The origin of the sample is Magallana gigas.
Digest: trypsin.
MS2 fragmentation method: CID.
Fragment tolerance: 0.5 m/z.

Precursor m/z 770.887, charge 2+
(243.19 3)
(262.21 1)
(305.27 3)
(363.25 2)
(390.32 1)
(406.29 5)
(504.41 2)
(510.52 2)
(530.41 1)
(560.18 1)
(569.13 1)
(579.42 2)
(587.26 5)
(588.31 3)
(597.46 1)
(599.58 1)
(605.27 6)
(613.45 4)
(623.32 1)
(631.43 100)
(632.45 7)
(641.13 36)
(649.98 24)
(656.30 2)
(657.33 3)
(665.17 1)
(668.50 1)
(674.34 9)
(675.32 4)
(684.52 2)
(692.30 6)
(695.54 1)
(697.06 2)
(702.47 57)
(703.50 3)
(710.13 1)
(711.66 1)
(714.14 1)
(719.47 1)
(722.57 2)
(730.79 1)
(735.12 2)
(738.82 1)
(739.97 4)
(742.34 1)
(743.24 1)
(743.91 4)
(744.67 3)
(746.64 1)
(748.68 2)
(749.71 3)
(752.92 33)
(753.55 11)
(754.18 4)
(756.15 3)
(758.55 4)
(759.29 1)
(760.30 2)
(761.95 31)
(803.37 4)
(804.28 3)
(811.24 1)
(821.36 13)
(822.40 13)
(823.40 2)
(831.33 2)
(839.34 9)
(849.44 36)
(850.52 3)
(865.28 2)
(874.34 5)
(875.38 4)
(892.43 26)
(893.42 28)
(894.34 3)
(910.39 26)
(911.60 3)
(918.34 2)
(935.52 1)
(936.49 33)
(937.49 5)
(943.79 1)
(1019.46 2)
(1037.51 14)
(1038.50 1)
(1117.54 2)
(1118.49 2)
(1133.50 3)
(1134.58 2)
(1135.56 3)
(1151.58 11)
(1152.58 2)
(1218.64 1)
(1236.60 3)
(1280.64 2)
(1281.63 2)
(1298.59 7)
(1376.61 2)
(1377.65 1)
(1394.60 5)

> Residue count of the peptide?
The peptide is 14 residues long.

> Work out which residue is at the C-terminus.
K = lysine.

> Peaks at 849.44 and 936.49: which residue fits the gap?
The separation is 87.05, consistent with serine (S) at residue mass 87.03.

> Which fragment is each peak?
305.27 -> y3, 406.29 -> y4, 631.43 -> y6, 702.47 -> y7, 849.44 -> y8, 936.49 -> y9, 1037.51 -> y10, 1151.58 -> y11, 1298.59 -> y12, 649.98 -> y12^2, 243.19 -> b2, 605.27 -> b5, 692.30 -> b6, 839.34 -> b7, 910.39 -> b8, 1135.56 -> b10, 1236.60 -> b11, 1394.60 -> b13, 1019.46 -> y10-18, 1133.50 -> y11-18, 587.26 -> b5-18, 674.34 -> b6-18, 821.36 -> b7-18, 822.40 -> b7-17, 892.43 -> b8-18, 893.42 -> b8-17, 1117.54 -> b10-18, 1376.61 -> b13-18, 761.95 -> precursor-18^2, 632.45 -> y6 isotope, 703.50 -> y7 isotope, 823.40 -> b7-17 isotope, 850.52 -> y8 isotope, 894.34 -> b8-17 isotope, 937.49 -> y9 isotope, 1038.50 -> y10 isotope, 1152.58 -> y11 isotope

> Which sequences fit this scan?
1. LEFNTSFAPQTGTK	99%

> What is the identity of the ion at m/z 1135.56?
For m/z 1135.56, the assignment is b10: the first 10 residues (LEFNTSFAPQ), charge 1+.

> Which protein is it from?
Voltage-dependent anion-selective channel protein 2 (CGI_10008722, K1QXY2), residues 131 to 144 (other genes whose proteins hold it: 1).

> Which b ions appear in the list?
b2, b5, b6, b7, b8, b10, b11 and b13.